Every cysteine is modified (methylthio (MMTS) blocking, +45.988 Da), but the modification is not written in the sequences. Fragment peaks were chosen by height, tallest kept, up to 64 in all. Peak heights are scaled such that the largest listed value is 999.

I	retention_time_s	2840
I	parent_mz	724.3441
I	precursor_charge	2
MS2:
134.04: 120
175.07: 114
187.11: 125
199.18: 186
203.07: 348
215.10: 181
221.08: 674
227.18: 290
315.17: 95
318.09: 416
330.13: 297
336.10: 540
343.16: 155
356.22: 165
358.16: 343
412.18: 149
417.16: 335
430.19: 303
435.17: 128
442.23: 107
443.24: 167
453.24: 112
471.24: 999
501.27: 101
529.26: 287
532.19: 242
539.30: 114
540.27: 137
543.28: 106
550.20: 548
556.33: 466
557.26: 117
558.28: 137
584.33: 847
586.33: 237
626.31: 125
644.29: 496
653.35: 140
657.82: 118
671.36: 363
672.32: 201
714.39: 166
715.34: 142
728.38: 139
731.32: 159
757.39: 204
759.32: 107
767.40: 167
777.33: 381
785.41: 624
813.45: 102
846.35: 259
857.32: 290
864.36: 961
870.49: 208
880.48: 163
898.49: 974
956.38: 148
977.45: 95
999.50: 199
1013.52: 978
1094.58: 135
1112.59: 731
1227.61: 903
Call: LLEDISGGIDVDSD
How sure: confident
Other contenders: none
Modified residues: none | Elemental formula: C60H98N14O27 | Calculated mass: 1446.6726 Da | Mass error: +0.7 ppm | Share of listed intensity explained: 78% | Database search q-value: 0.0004 | Source protein: Dynein, putative (Tb11.01.5910, Q382A7) | Protein's organism: Trypanosoma brucei | Residues whose order the peaks leave open: none
Matched peaks: 134.04 y1, 221.08 y2, 336.10 y3, 435.17 y4, 550.20 y5, 777.33 y8, 864.36 y9, 977.45 y10, 227.18 b2, 356.22 b3, 471.24 b4, 584.33 b5, 671.36 b6, 728.38 b7, 785.41 b8, 898.49 b9, 1013.52 b10, 1112.59 b11, 1227.61 b12, 203.07 y2-H2O, 318.09 y3-H2O, 417.16 y4-H2O, 532.19 y5-H2O, 759.32 y8-H2O, 846.35 y9-H2O, 453.24 b4-H2O, 653.35 b6-H2O, 767.40 b8-H2O, 880.48 b9-H2O, 1094.58 b11-H2O, 199.18 a2, 556.33 a5, 870.49 a9, 715.34 prec-H2O++, 187.11 internal-DV-CO, 215.10 internal-DV, 315.17 internal-ISGG, 330.13 internal-DVD, 343.16 internal-GGID, 358.16 internal-LED

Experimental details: The biological material was derived from Trypanosoma brucei. Sample details: genotype: PIH1D1 RNAi knockdown. For digestion, trypsin was used. Measured on TripleTOF 5600.